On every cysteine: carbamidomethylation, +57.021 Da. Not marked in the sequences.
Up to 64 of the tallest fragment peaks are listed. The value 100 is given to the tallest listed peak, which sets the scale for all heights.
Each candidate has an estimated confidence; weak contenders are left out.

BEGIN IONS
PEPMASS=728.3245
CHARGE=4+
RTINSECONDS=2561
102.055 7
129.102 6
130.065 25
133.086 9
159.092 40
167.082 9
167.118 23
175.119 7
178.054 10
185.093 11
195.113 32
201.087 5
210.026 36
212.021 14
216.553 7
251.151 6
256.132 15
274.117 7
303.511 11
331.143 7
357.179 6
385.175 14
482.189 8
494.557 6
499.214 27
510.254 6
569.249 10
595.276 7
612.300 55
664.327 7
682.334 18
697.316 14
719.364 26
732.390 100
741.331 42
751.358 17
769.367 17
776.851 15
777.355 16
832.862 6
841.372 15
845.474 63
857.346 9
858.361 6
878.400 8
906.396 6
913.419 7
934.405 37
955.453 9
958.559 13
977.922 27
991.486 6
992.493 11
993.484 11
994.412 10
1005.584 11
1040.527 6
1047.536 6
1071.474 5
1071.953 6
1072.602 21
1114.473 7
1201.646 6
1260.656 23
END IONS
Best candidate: HLGCTISWSGEEAPDLYHCPCHGAR
Conf.: 0.90
Modified residues: only the fixed ones | Calculated monoisotopic mass: 2909.2432 Da | Error: +8.8 ppm | Intensity explained: 19% | Cleavages seen: 11 of 24 | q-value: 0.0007 | Residues whose order the peaks leave open: H1-L2, G3-T5, S9-G10, A13-Y17, P20-A24
Peak labels:
m/z 159.09: immonium W
m/z 682.33: b6
m/z 769.37: b7
m/z 751.36: b7-H2O
m/z 777.36: y13²⁺
m/z 697.32: y6
m/z 569.25: b5
m/z 994.41: y8
m/z 955.45: b8
m/z 857.35: y7
m/z 102.06: immonium E
m/z 175.12: y1
m/z 664.33: b6-H2O
m/z 906.40: y15²⁺
m/z 832.86: y14-H2O²⁺
m/z 251.15: b2

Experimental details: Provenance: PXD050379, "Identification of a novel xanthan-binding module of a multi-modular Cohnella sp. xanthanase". Sampled organism(s): Cohnella sp. Recorded for this sample: strain: 56 VKM B-36720; genome: JAZDQE000000000; material: culture supernatant (secretome); extract: in-gel tryptic digest. Proteins were proteolysed with trypsin. The mass spectrometer used was Q Exactive HF, with HCD as the fragmentation method.